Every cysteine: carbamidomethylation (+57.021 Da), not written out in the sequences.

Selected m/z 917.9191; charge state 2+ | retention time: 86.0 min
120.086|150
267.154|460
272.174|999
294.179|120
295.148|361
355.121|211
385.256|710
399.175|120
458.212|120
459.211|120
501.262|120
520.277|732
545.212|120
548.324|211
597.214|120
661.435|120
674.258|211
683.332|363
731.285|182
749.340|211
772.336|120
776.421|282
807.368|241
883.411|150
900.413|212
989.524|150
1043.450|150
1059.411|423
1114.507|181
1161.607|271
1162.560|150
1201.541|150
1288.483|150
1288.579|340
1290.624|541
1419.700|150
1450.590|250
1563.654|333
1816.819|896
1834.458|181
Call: (+42.01)-MQNEEGDNVDLYIPR
Probability: 99%
Share of listed intensity explained: 44%
Bonds covered: 9 of 14
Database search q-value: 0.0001
Order taken from the database: M1-N3, N8-V9, D10-L11, P14-R15
Annotated peaks: 272.174 y2, 385.256 y3, 545.212 b4, 548.324 y4, 674.258 b5, 731.285 b6, 776.421 y6, 989.524 y8, 1059.411 b9, 1161.607 y10, 1290.624 y11, 1419.700 y12, 1450.590 b12, 1563.654 b13

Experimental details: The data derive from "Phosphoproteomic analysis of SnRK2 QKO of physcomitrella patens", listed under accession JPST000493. Sample conditions: organism: Physcomitrella patens. Proteolysis was carried out with trypsin. Acquired on TripleTOF 5600.